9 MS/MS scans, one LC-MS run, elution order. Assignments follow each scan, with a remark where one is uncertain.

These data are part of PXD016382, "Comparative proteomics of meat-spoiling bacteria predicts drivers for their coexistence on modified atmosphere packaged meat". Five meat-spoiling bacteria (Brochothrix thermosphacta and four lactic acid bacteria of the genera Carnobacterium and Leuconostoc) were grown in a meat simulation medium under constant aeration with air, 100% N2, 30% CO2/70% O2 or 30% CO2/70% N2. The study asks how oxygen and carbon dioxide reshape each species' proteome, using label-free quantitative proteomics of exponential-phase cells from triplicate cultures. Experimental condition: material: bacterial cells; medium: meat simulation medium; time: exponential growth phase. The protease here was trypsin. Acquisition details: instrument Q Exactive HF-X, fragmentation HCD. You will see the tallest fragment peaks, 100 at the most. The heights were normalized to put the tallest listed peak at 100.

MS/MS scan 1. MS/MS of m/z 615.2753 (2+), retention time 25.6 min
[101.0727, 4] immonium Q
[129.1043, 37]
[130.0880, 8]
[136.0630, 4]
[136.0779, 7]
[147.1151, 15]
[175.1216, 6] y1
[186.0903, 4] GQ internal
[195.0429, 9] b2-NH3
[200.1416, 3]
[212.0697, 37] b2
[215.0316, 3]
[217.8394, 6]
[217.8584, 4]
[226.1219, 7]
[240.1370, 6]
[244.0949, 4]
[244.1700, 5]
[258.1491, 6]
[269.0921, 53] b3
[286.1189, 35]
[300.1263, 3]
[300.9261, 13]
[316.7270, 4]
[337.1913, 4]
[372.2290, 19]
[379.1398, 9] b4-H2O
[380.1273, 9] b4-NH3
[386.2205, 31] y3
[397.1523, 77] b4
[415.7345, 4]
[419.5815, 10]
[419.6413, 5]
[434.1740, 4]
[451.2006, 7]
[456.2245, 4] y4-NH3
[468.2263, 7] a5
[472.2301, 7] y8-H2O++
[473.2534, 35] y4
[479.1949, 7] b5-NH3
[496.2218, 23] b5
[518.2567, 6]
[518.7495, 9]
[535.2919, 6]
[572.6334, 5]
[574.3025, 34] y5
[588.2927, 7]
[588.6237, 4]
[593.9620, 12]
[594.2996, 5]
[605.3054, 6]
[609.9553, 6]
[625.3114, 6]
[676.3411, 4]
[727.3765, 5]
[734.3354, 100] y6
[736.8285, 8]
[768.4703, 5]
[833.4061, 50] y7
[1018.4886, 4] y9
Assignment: N[Ammonia-loss]NGQVC[Carbamidomethyl]TSPNR - 35% or NN[Ammonia-loss]GQVC[Carbamidomethyl]TSPNR - 35% or none of these - 30%
The doubt is over which residue is modified.

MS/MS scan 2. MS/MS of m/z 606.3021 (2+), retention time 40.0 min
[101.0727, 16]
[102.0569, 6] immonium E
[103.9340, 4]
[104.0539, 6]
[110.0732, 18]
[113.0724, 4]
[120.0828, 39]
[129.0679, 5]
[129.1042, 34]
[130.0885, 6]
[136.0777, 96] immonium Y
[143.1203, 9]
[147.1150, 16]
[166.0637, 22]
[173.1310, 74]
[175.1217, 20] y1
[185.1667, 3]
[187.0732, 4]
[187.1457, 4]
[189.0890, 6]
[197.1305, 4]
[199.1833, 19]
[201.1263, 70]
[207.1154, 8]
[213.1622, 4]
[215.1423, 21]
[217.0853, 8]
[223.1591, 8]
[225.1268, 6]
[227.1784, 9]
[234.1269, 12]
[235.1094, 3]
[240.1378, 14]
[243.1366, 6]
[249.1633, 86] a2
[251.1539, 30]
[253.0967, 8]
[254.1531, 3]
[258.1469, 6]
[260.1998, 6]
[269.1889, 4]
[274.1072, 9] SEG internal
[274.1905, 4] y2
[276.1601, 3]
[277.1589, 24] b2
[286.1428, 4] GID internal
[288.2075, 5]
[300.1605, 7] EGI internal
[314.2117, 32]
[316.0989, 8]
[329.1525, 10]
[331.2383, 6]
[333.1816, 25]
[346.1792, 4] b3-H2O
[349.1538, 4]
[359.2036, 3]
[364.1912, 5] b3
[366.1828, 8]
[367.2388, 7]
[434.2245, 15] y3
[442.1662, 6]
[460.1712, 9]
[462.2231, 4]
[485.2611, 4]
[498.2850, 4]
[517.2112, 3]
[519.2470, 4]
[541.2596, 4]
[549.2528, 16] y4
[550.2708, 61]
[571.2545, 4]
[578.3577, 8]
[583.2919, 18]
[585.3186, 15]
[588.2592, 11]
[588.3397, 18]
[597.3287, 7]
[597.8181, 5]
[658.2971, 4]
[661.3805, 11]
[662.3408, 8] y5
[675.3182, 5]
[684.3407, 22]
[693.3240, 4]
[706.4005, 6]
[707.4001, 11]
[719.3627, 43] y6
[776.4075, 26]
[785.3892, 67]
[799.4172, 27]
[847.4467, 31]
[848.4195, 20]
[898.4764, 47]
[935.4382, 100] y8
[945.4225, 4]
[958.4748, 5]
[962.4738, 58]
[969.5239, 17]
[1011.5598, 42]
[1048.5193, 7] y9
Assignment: YLSEGIDC[Carbamidomethyl]VR - 99%
Chemical formula: C51H82N14O18S; Taxon: Brochothrix thermosphacta; Termini: one end was not made by the enzyme

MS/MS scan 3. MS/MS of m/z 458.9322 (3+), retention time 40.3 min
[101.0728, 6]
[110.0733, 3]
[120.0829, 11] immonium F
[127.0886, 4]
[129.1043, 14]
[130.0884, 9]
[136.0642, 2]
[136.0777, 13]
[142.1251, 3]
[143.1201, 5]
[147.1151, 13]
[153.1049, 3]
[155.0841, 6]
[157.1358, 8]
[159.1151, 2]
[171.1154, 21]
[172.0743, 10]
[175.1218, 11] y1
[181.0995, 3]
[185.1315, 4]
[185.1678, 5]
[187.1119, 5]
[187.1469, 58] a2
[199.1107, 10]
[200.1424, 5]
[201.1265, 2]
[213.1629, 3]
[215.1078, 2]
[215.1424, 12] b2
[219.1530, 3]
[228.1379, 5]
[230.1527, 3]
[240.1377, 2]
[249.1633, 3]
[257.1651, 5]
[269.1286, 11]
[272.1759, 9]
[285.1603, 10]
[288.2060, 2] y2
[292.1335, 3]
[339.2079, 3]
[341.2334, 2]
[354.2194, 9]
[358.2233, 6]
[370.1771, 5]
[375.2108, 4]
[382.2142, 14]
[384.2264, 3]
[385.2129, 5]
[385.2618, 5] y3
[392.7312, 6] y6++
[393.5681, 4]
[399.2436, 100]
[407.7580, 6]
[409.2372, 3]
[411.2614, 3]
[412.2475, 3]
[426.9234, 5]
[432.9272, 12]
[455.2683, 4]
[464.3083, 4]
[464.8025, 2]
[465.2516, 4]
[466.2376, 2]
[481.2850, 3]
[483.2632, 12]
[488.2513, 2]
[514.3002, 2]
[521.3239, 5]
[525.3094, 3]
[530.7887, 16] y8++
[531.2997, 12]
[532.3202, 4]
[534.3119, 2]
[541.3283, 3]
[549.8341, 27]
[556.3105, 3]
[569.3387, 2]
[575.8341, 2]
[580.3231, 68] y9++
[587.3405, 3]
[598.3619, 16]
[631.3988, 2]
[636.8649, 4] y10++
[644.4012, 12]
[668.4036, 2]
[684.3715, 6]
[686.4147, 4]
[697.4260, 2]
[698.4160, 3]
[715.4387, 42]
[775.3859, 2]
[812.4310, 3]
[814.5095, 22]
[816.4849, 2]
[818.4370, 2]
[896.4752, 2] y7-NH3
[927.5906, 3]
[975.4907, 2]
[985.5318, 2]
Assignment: TIVFENREPLR picked at isotope +1 - 99%
Chemical formula: C61H100N18O18

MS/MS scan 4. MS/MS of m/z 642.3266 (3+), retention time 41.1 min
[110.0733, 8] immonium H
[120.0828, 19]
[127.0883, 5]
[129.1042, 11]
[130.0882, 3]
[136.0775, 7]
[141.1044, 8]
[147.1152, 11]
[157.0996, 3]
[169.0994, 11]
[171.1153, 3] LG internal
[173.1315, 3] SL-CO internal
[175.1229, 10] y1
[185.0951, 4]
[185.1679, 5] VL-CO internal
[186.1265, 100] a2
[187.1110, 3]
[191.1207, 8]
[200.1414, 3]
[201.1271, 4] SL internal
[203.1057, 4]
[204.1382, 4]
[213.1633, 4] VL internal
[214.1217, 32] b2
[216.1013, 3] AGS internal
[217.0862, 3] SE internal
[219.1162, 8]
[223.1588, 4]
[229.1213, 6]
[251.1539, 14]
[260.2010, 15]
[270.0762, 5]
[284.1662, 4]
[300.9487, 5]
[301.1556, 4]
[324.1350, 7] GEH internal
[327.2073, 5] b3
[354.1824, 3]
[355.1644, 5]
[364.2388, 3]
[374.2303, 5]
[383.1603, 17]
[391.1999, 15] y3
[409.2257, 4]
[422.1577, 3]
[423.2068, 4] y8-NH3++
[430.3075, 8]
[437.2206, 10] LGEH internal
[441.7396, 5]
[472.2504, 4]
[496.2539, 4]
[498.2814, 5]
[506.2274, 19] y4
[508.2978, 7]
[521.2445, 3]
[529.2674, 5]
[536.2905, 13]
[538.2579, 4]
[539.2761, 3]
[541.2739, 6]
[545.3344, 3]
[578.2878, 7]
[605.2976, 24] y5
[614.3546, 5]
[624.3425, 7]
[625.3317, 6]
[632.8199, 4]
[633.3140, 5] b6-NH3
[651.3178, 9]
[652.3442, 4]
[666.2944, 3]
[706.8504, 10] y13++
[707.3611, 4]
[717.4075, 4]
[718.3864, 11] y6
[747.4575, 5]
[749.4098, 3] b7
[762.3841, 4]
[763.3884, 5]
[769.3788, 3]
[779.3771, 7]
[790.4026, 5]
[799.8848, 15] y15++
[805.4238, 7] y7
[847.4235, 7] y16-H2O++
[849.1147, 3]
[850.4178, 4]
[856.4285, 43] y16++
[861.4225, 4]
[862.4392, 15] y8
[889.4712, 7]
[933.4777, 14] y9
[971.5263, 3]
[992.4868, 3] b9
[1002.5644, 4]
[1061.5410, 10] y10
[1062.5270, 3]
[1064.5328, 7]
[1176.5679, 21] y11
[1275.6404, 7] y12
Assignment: NVLGEHVN[Deamidated]QAGSLVDSER - 90% or NVLGEHVNQ[Deamidated]AGSLVDSER - 10%
The doubt is over which residue is modified.
Chemical formula: C79H129N25O31; Taxon: Brochothrix thermosphacta

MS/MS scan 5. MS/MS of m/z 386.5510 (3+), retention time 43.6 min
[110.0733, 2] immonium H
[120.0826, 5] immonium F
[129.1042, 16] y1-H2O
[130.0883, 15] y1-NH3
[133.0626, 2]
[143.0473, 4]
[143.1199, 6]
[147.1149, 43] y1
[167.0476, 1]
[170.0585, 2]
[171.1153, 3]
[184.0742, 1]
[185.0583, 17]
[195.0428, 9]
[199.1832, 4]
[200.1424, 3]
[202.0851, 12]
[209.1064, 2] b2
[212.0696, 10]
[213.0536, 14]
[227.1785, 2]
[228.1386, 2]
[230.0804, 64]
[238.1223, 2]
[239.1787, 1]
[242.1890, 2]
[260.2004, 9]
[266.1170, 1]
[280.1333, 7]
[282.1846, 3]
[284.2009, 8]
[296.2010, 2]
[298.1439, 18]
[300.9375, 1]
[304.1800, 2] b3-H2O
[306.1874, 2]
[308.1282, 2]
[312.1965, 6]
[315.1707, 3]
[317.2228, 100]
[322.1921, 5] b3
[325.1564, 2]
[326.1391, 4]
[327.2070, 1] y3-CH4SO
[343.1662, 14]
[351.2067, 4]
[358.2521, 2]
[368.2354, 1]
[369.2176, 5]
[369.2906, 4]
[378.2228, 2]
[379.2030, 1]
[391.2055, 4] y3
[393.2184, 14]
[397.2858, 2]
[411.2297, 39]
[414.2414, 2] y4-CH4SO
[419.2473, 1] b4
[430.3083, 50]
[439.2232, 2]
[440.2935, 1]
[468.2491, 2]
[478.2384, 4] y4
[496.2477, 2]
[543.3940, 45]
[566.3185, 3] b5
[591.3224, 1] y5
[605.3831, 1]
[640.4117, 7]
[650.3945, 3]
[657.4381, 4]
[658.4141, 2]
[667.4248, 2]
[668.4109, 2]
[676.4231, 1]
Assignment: HALPFLSPM[Oxidation]K picked at isotope +1 - 55% or HALPFLSP[Oxidation]MK picked at isotope +1 - 5% or none of these - 40%
The doubt is over which residue is modified.

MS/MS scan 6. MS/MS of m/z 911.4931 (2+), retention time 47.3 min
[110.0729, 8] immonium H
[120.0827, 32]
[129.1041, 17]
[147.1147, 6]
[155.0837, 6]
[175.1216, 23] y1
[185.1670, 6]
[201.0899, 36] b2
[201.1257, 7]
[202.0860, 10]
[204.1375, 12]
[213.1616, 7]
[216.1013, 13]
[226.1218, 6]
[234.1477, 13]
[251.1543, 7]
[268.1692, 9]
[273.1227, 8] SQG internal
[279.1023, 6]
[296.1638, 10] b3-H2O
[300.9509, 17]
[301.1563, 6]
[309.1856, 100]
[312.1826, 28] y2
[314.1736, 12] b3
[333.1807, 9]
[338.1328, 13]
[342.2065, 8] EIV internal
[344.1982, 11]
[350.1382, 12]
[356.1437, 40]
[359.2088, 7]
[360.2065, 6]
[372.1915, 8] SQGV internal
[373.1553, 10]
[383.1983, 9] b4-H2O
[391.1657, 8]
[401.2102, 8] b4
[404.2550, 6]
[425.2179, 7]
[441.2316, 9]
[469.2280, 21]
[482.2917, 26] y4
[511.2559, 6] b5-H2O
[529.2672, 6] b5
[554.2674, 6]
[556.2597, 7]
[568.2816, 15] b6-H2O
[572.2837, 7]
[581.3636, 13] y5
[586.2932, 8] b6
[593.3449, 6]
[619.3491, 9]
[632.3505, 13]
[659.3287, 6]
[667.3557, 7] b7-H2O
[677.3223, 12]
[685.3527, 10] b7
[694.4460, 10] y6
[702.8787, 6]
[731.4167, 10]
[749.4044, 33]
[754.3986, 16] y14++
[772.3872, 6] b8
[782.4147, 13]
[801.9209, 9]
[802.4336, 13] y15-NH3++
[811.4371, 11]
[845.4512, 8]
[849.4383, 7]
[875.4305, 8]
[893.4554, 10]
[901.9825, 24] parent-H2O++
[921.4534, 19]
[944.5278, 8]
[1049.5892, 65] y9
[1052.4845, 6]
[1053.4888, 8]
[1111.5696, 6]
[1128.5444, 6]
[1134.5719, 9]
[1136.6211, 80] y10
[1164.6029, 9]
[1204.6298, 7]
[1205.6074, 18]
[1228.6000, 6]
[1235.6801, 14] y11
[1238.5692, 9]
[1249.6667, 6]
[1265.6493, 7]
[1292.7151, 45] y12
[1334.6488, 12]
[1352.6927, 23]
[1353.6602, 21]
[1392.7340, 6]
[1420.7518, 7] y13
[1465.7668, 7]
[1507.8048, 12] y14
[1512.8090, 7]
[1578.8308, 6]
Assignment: EAISQGVSPEEIVGIHR picked at isotope +1 - 99%
Chemical formula: C78H129N23O27

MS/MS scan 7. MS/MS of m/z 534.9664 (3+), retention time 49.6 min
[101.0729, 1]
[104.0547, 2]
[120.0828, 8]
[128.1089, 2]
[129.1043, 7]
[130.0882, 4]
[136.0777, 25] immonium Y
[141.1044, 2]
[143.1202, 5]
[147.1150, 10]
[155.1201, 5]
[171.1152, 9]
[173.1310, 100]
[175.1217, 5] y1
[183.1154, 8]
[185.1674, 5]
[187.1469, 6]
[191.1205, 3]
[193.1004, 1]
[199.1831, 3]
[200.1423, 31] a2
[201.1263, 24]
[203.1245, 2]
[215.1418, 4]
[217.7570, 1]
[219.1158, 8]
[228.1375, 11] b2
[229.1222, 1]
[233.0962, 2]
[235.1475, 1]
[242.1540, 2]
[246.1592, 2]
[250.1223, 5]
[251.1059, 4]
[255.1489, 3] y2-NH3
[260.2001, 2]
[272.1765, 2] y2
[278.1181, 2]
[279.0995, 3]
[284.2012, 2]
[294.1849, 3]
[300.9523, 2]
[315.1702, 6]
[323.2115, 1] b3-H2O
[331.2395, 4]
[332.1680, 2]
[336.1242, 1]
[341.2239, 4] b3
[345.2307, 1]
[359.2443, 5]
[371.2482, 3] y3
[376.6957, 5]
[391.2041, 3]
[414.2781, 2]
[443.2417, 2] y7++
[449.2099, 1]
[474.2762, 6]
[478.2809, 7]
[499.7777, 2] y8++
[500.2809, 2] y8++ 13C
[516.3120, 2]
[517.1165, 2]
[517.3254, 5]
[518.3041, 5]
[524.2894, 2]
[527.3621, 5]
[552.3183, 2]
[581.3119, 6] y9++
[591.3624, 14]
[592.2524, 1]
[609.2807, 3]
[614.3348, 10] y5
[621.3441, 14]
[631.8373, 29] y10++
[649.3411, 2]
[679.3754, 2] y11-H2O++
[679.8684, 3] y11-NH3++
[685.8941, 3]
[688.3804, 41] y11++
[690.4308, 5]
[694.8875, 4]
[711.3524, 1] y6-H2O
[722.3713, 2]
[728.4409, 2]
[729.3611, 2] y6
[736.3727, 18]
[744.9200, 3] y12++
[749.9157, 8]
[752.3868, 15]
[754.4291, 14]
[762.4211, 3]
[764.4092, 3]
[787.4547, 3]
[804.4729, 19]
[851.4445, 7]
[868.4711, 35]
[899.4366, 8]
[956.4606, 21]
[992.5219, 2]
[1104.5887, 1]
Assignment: NLLTYLRN[Deamidated]NEVPR - 95%
Chemical formula: C70H115N21O22; Taxon: Brochothrix thermosphacta

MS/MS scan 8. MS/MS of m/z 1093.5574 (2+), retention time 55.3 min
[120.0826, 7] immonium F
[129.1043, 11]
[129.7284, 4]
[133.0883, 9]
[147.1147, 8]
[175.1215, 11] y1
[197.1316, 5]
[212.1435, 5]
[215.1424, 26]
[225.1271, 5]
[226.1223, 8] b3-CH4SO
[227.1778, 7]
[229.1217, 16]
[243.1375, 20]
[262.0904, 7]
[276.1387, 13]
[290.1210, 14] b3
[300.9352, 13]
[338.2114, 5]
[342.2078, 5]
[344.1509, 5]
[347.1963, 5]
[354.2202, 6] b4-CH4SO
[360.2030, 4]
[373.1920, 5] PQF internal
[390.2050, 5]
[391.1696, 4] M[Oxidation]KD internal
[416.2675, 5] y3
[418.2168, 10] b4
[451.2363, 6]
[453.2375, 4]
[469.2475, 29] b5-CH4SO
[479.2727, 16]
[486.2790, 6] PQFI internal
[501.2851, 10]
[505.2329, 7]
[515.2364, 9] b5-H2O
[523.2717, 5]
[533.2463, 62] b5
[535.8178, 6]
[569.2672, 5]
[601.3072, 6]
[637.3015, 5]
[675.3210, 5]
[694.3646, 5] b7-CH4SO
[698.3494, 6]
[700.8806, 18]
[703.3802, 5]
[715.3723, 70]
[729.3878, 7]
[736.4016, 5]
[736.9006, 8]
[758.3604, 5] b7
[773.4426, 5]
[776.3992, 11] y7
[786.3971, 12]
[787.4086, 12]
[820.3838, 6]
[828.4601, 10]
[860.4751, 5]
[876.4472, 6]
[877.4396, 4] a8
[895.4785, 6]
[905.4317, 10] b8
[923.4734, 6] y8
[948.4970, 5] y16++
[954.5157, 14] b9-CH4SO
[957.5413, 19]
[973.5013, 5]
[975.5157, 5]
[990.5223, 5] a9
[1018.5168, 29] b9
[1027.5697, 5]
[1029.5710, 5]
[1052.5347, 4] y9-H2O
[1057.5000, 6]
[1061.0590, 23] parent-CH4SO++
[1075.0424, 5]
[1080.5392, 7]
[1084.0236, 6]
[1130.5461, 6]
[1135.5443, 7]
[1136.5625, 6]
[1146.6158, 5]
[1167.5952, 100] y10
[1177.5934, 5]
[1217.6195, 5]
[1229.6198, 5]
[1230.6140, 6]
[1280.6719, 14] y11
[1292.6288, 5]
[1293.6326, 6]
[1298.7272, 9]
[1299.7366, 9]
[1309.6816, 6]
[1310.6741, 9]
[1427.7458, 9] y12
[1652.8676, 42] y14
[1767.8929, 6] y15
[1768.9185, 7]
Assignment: AAM[Oxidation]KDPQFIPFFGSSELQR picked at isotope +1 - 99%
Chemical formula: C99H149N25O29S; Taxon: Brochothrix thermosphacta

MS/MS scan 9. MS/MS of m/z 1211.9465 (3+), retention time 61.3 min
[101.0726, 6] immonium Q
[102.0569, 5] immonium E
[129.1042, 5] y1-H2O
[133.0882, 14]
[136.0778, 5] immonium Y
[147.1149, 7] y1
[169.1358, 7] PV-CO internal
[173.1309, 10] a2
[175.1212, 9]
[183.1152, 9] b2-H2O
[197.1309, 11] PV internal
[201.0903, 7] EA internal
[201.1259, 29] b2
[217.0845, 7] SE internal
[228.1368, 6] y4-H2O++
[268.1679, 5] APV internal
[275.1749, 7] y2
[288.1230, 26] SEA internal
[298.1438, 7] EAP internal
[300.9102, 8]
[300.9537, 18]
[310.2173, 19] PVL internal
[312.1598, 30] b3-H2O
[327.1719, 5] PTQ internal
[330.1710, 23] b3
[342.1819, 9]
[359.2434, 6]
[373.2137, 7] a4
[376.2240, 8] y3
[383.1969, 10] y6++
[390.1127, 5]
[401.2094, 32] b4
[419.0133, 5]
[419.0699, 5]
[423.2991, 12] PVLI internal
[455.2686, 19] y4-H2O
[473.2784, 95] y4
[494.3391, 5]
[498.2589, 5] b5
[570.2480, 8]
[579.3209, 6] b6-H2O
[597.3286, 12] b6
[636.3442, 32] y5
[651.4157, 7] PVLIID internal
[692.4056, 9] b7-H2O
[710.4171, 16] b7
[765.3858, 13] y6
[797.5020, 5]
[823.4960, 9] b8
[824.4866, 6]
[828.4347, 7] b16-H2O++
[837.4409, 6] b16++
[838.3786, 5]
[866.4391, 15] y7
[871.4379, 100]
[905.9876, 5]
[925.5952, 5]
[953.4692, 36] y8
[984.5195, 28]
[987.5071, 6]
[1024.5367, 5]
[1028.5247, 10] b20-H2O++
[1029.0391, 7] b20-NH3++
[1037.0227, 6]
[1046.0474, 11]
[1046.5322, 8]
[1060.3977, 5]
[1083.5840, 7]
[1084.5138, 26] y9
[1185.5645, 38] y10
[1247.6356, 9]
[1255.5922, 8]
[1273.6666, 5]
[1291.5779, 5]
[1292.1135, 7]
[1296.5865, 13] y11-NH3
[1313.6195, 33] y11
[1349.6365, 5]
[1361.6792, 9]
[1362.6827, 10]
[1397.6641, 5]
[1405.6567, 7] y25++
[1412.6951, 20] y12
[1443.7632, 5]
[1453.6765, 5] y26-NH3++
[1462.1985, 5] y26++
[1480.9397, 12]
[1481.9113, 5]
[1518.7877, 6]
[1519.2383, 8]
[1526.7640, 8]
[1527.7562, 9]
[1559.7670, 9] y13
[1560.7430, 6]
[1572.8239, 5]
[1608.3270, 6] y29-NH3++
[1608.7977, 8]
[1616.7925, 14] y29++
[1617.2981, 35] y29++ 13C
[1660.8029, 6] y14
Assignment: LSEAPVLIIDGAHNNEGIETFVQTMSTEYPTQK picked at isotope +1 - 90%
Chemical formula: C159H250N40O55S